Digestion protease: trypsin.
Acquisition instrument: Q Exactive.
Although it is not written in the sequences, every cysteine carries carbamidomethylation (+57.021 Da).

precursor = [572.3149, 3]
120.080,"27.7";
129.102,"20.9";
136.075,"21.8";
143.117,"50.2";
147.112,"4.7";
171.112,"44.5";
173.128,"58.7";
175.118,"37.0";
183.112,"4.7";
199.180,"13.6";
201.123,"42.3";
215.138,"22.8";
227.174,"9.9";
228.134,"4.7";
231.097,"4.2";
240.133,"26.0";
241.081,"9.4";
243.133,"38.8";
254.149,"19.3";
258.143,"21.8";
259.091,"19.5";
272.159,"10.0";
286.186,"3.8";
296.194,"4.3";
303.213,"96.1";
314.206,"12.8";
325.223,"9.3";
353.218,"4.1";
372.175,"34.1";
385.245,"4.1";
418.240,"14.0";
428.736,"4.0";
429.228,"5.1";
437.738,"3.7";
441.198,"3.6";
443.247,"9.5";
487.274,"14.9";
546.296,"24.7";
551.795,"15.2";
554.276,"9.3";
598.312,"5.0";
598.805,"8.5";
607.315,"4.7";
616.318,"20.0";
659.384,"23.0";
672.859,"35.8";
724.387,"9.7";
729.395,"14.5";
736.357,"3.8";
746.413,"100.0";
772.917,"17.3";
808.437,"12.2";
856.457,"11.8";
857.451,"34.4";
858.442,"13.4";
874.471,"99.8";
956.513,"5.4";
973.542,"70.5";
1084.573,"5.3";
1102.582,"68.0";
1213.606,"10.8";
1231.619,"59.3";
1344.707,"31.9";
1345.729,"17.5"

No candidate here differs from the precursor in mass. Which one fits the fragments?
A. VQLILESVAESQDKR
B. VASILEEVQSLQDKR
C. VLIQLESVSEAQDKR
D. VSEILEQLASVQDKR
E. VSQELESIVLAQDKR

Answer: B, VASILEEVQSLQDKR. The b and y ion matches total 6 for A, 21 for B, 5 for C, 6 for D and 5 for E.

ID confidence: 99%
What each peak is: 175.118 y1; 303.213 y2; 418.240 y3; 546.296 y4; 659.384 y5; 746.413 y6; 874.471 y7; 437.738 y7^2; 973.542 y8; 487.274 y8^2; 1102.582 y9; 551.795 y9^2; 1231.619 y10; 616.318 y10^2; 1344.707 y11; 672.859 y11^2; 729.395 y12^2; 772.917 y13^2; 808.437 y14^2; 171.112 b2; 258.143 b3; 286.186 y2-NH3; 856.457 y7-H2O; 857.451 y7-NH3; 428.736 y7-H2O^2; 429.228 y7-NH3^2; 956.513 y8-NH3; 1084.573 y9-H2O; 1213.606 y10-H2O; 607.315 y10-H2O^2; 240.133 b3-H2O; 353.218 b4-H2O; 724.387 b7-H2O; 143.117 a2; 173.128 SI-CO internal; 183.112 SI-H2O internal; 199.180 IL-CO internal; 201.123 SI internal; 215.138 LE-CO internal; 227.174 IL internal; 228.134 VQ internal; 231.097 EE-CO internal; 241.081 EE-H2O internal; 243.133 LE internal; 254.149 ASI-H2O internal; 259.091 EE internal; 272.159 ASI internal; 296.194 SIL-H2O internal; 314.206 SIL internal; 372.175 LEE internal; 385.245 ASIL internal; 443.247 SILE internal